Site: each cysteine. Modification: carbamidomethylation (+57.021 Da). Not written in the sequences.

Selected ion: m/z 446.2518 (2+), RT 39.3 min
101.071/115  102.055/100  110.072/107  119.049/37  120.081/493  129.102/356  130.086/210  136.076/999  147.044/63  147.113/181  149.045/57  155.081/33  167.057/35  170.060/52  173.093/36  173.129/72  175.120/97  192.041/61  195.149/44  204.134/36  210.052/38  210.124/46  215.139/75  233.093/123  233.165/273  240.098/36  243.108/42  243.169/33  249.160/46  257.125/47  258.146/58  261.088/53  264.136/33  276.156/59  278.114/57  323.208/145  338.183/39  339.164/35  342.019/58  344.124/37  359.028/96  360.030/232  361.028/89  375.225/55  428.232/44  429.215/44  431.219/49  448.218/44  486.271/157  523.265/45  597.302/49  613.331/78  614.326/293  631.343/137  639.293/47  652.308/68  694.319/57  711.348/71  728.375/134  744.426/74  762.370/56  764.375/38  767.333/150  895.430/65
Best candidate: FIQQVEK (confident)
Molecular formula: C41H66N10O12 | Precursor mass error: +3.2 ppm | Explained intensity: 33% | Bonds covered: 5 of 6 | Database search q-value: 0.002 | Observed mass: 890.489 Da
Marked peaks: Imm-Q = 101.071, Imm-E = 102.055, Imm-F = 120.081, y1-18 = 129.102, y1-17 = 130.086, y1 = 147.113, a2 = 233.165, y2-18 = 258.146, y2 = 276.156, y3 = 375.225, y5-18 = 613.331, y5 = 631.343, y6 = 744.426
Likely co-fragmented peptide: LESLKDEGQYR (3+), giving y1 = 175.120, y2 = 338.183, y4 = 523.265, y5 = 652.308, y6 = 767.333, y7 = 895.430

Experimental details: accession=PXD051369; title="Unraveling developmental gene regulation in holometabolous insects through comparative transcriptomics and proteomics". Source organism: Bombyx mori. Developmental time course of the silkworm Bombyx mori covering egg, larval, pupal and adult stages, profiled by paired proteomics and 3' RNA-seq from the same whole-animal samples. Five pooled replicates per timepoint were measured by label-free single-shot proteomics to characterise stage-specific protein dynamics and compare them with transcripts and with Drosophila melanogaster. The sample: material: whole animal; time: egg, freshly laid (white); stage: egg. The proteins had been digested by trypsin. Note that the data were acquired on Orbitrap Exploris 480 with HCD fragmentation.